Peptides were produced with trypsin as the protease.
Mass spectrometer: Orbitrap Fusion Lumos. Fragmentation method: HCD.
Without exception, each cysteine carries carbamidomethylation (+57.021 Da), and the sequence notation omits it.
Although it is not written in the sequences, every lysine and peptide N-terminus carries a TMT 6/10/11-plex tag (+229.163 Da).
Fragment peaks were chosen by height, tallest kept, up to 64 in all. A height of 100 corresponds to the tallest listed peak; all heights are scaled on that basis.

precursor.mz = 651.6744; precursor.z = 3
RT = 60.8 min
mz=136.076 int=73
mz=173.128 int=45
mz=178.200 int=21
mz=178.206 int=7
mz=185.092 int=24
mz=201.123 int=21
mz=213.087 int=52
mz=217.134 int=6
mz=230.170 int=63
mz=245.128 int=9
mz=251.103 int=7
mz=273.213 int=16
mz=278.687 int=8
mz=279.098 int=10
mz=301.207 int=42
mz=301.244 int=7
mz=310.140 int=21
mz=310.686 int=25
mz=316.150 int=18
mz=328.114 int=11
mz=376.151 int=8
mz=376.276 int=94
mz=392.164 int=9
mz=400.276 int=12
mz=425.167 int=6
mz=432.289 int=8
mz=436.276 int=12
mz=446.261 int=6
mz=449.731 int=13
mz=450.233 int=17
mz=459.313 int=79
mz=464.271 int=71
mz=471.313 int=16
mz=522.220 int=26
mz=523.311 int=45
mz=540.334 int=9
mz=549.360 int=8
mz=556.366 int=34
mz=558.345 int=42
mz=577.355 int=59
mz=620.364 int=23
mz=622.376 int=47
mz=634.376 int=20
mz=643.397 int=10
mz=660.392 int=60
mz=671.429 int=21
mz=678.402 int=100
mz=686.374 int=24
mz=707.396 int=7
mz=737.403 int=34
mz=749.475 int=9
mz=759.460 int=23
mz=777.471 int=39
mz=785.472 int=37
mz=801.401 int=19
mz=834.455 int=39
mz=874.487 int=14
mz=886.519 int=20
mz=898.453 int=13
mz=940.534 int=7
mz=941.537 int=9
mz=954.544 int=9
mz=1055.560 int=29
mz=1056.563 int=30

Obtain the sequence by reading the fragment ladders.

Precursor record: m/z 651.6744 | charge 3+ | neutral mass 1952.001 Da.

With water plus a proton (19.018) as the starting point, the y ladder from the C-terminus reads:
y1 376.276: +357.258 = K(+229.16)
y2 523.311: +147.035 = M(+15.99)
y3 686.374: +163.063 = Y
y4 801.401: +115.027 = D
y5 898.453: +97.052 = P
Beyond the last y ion, up to the whole peptide (MH+): 1054.56 = an open gap

From the N-terminus, the b series, with one proton (1.007) as its origin:
b1 301.207: +300.200 = A with the terminal +229.16
b2 464.271: +163.064 = Y
b3 577.355: +113.084 = L/I
b4 678.402: +101.047 = T
b5 777.471: +99.069 = V
b6 940.534: +163.063 = Y
b7 1055.560: +115.026 = D

The peptide comes out as AYLTVYDPDYM(ox)K, calculated mass 1952.001 Da. The mass differences alone cannot distinguish L from I.

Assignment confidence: 99%
Interpreted peaks:
376.28 y1
523.31 y2
686.37 y3
801.40 y4
898.45 y5
449.73 y5^2
301.21 b1
464.27 b2
577.36 b3
678.40 b4
777.47 b5
940.53 b6
1055.56 b7
459.31 y2-CH4SO
622.38 y3-CH4SO
737.40 y4-CH4SO
834.46 y5-CH4SO
446.26 b2-H2O
660.39 b4-H2O
759.46 b5-H2O
273.21 a1
436.28 a2
549.36 a3
749.48 a5
173.13 int(TV-CO)
185.09 int(DP-CO)
201.12 int(TV)
213.09 int(DP)
251.10 int(YD-CO)
279.10 int(YD)
328.11 int(DPD)
376.15 int(YDP)
136.08 immonium Y
230.17 cleaved tag
1056.56 b7 iso1
Further peaks fit a co-eluting peptide: AVASLNTPFM(ox)PPDPDVSPM(ox)K, charge 4, m/z 651.84; its peaks: b2 400.28, b3 471.31, b4 558.35, y3 620.36, b5 671.43, y4 707.40, b6 785.47, b7 886.52